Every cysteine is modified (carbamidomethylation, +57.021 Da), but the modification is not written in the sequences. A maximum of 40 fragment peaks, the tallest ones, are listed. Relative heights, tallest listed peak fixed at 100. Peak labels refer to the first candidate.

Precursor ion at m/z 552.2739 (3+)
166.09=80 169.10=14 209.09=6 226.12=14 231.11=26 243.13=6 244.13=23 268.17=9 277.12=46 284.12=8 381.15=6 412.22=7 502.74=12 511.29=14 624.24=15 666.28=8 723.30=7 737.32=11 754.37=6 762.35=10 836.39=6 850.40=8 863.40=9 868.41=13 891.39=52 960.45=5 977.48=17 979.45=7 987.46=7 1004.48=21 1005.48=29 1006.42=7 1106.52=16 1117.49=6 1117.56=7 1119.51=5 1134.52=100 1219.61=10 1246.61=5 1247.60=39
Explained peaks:
| m/z | ion |
|---|---|
| 166.09 | y1 |
| 169.10 | int(PA) |
| 226.12 | b2-H2O |
| 243.13 | int(EL) |
| 244.13 | b2 |
| 268.17 | int(PAV) |
| 277.12 | y2-H2O |
| 284.12 | int(DPA) |
| 381.15 | int(NHE) |
| 412.22 | b4 |
| 511.29 | b5 |
| 754.37 | b8 |
| 850.40 | b9-H2O |
| 868.41 | b9 |
| 977.48 | a10 |
| 987.46 | b10-H2O |
| 1005.48 | b10 |
| 1106.52 | a11 |
| 1117.49 | b11-NH3 |
| 1134.52 | b11 |
| 1219.61 | a12 |
| 1247.60 | b12 |
Leading candidate: KDPAVAGDNHELIEF
Assignment confidence: 0.99
Also possible: none found
Modifications: none
Monoisotopic mass: 1653.7999 Da
Precursor mass error: +0.0 ppm
Share of listed intensity explained: 69%
Species: Caenorhabditis elegans
Precursor neutral mass: 1653.800 Da

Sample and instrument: Sample from Caenorhabditis elegans. Recorded for this sample: strain: syp-4::ha(ie29); gfp::cosa-1(meIs8); genotype: HA-tagged SYP-4, GFP-tagged COSA-1; material: meiotic nuclei from germline; time: young adult (48 hours after L1); medium: peptone-enriched nematode growth medium with E. coli OP50; treatment: bait: anti-HA antibody (SYP-4::HA); extract: anti-HA immunoprecipitation, in-gel digestion. enzyme=chymotrypsin.